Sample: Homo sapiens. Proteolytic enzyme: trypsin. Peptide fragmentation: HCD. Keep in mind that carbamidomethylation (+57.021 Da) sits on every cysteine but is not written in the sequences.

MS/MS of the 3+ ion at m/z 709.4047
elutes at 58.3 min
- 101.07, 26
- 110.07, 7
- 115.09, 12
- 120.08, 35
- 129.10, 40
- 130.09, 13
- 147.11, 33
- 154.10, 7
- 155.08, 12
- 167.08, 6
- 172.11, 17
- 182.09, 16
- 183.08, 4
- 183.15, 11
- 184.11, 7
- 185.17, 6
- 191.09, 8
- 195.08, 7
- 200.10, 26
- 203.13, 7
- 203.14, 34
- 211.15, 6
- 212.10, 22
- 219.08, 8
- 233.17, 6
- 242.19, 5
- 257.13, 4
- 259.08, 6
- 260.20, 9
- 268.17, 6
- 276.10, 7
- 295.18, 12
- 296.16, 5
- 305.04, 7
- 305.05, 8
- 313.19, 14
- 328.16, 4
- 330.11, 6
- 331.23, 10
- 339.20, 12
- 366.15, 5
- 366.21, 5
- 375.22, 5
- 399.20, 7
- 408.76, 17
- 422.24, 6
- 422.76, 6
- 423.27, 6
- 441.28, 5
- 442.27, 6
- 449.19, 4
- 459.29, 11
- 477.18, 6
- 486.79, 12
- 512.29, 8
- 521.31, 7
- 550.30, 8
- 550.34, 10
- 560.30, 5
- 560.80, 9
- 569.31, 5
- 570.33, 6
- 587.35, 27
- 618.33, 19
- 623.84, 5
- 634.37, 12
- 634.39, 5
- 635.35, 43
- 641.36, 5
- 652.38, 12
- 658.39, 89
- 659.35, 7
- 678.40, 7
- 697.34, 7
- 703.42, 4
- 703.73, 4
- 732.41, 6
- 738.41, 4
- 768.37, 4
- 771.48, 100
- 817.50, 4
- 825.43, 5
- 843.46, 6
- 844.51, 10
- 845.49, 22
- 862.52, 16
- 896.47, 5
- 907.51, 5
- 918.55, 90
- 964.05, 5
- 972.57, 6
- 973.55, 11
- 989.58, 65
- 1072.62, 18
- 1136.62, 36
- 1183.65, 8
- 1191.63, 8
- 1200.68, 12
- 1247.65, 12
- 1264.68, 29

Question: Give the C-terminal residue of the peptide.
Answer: The residue is lysine (K).

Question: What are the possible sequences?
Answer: QAIKPNPLQM[+15.9949]AFLAQQAIK, probability 99%

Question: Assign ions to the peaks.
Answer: {"771.48": "y7", "918.55": "y8", "658.39": "y6", "989.58": "y9", "635.35": "b6-NH3", "129.10": "y1-H2O", "1136.62": "y10", "120.08": "Imm-F", "147.11": "y1", "1264.68": "y11", "587.35": "y5", "200.10": "b2", "101.07": "a1", "845.49": "b8-NH3", "212.10": "internal PN", "1072.62": "y10-CH4SO", "172.11": "a2", "862.52": "b8", "182.09": "b2-H2O", "313.19": "b3", "130.09": "y1-NH3", "486.79": "b9-H2O(2+)", "1247.65": "y11-NH3", "295.18": "b3-H2O", "652.38": "b6", "339.20": "internal PLQ", "1200.68": "y11-CH4SO", "634.37": "b6-H2O", "973.55": "b9-NH3", "459.29": "y4", "183.15": "internal PL-CO", "844.51": "b8-H2O", "331.23": "y3", "260.20": "y2", "560.80": "b10-NH3(2+)", "550.30": "internal PNPLQ", "1191.63": "b11-NH3", "219.08": "internal M[+15.9949]A", "191.09": "internal M[+15.9949]A-CO", "521.31": "b5-NH3", "399.20": "internal AQQA", "697.34": "internal PNPLQM[+15.9949]", "276.10": "internal QM[+15.9949]", "184.11": "internal PN-CO", "570.33": "y5-NH3", "211.15": "internal PL", "423.27": "b4-H2O", "732.41": "b7-NH3", "972.57": "b9-H2O", "422.76": "b8-H2O(2+)", "843.46": "y15(2+)", "422.24": "internal PNPL", "442.27": "y4-NH3", "296.16": "b3-NH3", "569.31": "b10(2+)", "907.51": "y16(2+)", "560.30": "b10-H2O(2+)", "441.28": "b4", "964.05": "y17(2+)", "366.21": "b7-H2O(2+)", "366.15": "internal M[+15.9949]AF", "641.36": "y6-NH3", "242.19": "y2-H2O", "375.22": "b7(2+)", "328.16": "internal AQQ", "257.13": "internal QQ", "183.08": "b2-NH3"}